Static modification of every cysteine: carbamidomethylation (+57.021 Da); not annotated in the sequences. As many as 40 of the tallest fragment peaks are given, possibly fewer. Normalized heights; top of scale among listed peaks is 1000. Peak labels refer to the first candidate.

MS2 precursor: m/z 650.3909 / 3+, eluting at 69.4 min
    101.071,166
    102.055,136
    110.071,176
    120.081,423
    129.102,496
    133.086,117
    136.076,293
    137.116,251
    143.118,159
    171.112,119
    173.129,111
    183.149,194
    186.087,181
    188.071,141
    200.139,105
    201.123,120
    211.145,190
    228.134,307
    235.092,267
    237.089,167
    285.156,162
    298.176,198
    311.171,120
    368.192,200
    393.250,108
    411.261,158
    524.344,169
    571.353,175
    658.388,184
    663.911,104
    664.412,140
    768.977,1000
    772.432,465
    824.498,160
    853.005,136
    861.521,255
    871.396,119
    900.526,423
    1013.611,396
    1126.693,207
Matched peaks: 768.98 y14++; 772.43 y7; 900.53 y8; 1013.61 y9; 228.13 b3; 861.52 y16++; 1126.69 y10; 298.18 int PLS; 183.15 int PL-CO; 211.15 int PL; 658.39 y6; 186.09 int GQ; 571.35 y5; 524.34 int PLSLL; 101.07 Imm-Q; 285.16 b4; 824.50 y15-NH3++; 143.12 int GI-CO; 411.26 int PLSL; 664.41 y12++ iso1; 853.01 y16-NH3++; 201.12 int LS; 171.11 int GI; 173.13 int LS-CO; 200.14 a3; 663.91 y12++
Best candidate: GGIGQPLSLLLKNSPLVSR
Assignment confidence: almost certain
Runners-up: n/a
Molecular formula: C87H153N25O25; Share of listed intensity explained: 66%; Protein match: Malate dehydrogenase, mitochondrial (MDH2, P40926); Position in protein: 34-52; Organism: Homo sapiens

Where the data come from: The sample derives from Homo sapiens. The sample: strain: MCF-7; material: cell lysate; method: SILAC, Q Exactive; silac pair: MCF-7 vs MCF-7 control. Dissociation method: HCD.